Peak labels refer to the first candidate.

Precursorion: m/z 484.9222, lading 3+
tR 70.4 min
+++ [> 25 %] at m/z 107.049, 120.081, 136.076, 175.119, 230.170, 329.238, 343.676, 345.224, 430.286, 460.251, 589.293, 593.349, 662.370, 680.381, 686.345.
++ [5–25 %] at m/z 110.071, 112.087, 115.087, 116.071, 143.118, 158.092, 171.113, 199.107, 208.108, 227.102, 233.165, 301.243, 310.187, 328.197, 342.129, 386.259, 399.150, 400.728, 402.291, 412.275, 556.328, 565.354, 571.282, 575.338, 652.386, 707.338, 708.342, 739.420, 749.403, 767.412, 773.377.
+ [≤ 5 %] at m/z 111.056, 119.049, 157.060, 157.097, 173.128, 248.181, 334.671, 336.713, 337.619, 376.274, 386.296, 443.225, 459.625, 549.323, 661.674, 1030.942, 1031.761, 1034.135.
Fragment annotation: y1 +R (175.119); y3 +GI (345.224); y4 +D (460.251); y5 +E (589.293); y6 +P (686.345); y6++ (343.676); y7 +S (773.377); b1 +[+229.1629]-V (329.238); b2 +T (430.286); b3 +Y (593.349); b4 +S (680.381); b5 +S (767.412); y1-NH3 (158.092); y3-NH3 (328.197); y4-NH3 (443.225); y5-H2O (571.282); y6-H2O++ (334.671); b2-H2O (412.275); b3-H2O (575.338); b4-H2O (662.370); b5-H2O (749.403); a1 (301.243); a2 (402.291); a3 (565.354); a4 (652.386); a5 (739.420); internal GI-CO (143.118); internal GI (171.113); internal PE-CO (199.107); internal PE (227.102); internal PED (342.129); internal PEDG (399.150); imm R-NH3 (112.087); imm Y (136.076); whole tag (230.170)
Possible peptides:
* [+229.1629]-VTYSSPEDGIR (99%)
PTMs: a TMT 6/10/11-plex tag on the N-terminus
Elemental formula: C60[13C]4H102N15[15N]O22
Theoretical neutral mass: 1451.7459 Da
Precursor error: -0.8 ppm
Intensity explained: 80%
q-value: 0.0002
Order not fixed by the main ion series: G9-I10

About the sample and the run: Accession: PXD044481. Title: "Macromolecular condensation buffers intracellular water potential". The material is from Mus musculus. The sample: material: primary lung fibroblasts; tmt channels: control, hypoosmotic, hyperosmotic, low temperature, high temperature (duplicates) mixed in one run. Protease used: trypsin. Instrument used: Q Exactive. Fragmentation used: HCD.